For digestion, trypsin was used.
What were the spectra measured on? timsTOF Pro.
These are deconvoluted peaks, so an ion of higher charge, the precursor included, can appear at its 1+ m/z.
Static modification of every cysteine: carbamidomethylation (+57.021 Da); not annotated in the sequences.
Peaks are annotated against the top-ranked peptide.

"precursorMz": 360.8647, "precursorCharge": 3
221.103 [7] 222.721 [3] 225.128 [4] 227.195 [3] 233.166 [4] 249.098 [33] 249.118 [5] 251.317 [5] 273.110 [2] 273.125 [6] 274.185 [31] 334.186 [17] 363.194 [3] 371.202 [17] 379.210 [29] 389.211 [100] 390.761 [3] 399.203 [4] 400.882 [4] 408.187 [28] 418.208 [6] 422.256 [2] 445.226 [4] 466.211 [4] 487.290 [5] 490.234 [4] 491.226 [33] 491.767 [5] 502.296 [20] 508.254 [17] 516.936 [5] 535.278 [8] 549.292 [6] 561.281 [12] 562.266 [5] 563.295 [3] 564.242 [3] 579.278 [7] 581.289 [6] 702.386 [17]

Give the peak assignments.
249.098 = b2-NH3, 274.185 = y2, 371.202 = y3-H2O, 379.210 = b3, 389.211 = y3, 445.226 = b8-NH3^2, 490.234 = b4-H2O, 491.226 = b4-NH3, 502.296 = y4, 508.254 = b4, 561.281 = b5-H2O, 562.266 = b5-NH3, 579.278 = b5, 702.386 = y6

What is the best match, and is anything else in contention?
1. QHIEAIDVR - 99%

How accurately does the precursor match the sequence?
The deviation from the calculated m/z of 360.8647 is -0.1 ppm.

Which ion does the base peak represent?
mz=389.211; ion=y3; description=the last 3 residues (DVR), charge 1+

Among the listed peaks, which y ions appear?
y2, y3, y4 and y6.